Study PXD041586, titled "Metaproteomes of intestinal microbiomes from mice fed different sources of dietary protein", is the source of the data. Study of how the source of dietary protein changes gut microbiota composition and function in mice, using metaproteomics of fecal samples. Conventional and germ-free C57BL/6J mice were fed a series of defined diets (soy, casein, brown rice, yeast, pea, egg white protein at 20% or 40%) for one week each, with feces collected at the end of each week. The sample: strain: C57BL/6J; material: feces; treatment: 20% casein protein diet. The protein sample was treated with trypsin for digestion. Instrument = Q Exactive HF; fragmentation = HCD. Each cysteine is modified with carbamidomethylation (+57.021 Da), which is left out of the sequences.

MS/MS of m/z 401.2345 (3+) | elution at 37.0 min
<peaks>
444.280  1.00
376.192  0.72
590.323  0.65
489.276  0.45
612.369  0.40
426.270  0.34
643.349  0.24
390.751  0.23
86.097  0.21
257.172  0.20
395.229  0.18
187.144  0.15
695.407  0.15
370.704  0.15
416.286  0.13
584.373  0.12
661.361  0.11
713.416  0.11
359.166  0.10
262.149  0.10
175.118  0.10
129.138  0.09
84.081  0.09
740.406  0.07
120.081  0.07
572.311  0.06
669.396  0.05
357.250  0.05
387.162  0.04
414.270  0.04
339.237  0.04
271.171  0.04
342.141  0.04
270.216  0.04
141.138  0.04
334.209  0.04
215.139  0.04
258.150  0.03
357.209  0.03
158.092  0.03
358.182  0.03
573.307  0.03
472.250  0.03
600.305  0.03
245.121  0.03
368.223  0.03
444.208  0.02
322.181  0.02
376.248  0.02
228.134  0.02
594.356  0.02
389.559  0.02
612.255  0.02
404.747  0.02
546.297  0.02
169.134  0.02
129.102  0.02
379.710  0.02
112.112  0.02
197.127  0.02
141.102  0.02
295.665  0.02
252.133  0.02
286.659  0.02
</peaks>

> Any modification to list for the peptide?
No, none.

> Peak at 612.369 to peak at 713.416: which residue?
Observed 101.047, residue mass 101.048, matched to threonine (T).

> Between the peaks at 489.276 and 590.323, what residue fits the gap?
Peak-to-peak difference 101.047; matches threonine (T), residue mass 101.048.

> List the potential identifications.
VLNLTATVQSR
Conf.: 0.99

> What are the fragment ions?
175.118: y1 +R, 262.149: y2 +S, 489.276: y4 +VQ, 590.323: y5 +T, 295.665: y5++, 661.361: y6 +A, 612.369: b6, 713.416: b7 +T, 158.092: y1-NH3, 245.121: y2-NH3, 472.250: y4-NH3, 572.311: y5-H2O, 286.659: y5-H2O++, 643.349: y6-H2O, 322.181: y6-H2O++, 594.356: b6-H2O, 695.407: b7-H2O, 584.373: a6, 395.229: p-H2O+++, 187.144: int. LT-CO, 197.127: int. LT-H2O, 215.139: int. LT, 228.134: int. LN, 86.097: immonium L/I